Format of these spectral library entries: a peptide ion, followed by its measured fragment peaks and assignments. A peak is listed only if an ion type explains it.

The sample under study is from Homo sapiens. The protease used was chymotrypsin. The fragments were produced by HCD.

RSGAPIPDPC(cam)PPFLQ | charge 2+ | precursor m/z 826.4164
-----
peak_mz:147.077, intensity:153, id:y1
peak_mz:242.150, intensity:89, id:y2-H2O
peak_mz:243.135, intensity:33, id:y2-NH3
peak_mz:258.091, intensity:39, id:int PC(cam)
peak_mz:260.161, intensity:170, id:y2
peak_mz:342.182, intensity:115, id:int PPF
peak_mz:372.200, intensity:71, id:b4
peak_mz:455.267, intensity:137, id:int PPFL
peak_mz:470.172, intensity:38, id:int PDPC(cam)
peak_mz:504.284, intensity:53, id:y4
peak_mz:554.343, intensity:184, id:a6
peak_mz:574.782, intensity:76, id:b11++
peak_mz:582.338, intensity:544, id:b6
peak_mz:601.336, intensity:999, id:y5
peak_mz:623.308, intensity:84, id:b12++
peak_mz:696.843, intensity:98, id:b13++
peak_mz:712.352, intensity:33, id:int PC(cam)PPFL
peak_mz:753.384, intensity:50, id:b14++
peak_mz:794.418, intensity:509, id:b8
peak_mz:858.421, intensity:126, id:y7
peak_mz:1023.507, intensity:217, id:a10
peak_mz:1034.477, intensity:28, id:b10-NH3
peak_mz:1051.502, intensity:856, id:b10
peak_mz:1070.502, intensity:200, id:y9
peak_mz:1148.556, intensity:46, id:b11
peak_mz:1280.636, intensity:37, id:y11
peak_mz:1364.682, intensity:56, id:a13
peak_mz:1392.677, intensity:176, id:b13
peak_mz:1477.767, intensity:39, id:a14
peak_mz:1505.762, intensity:89, id:b14
-----
Assignment confidence: very high, 99%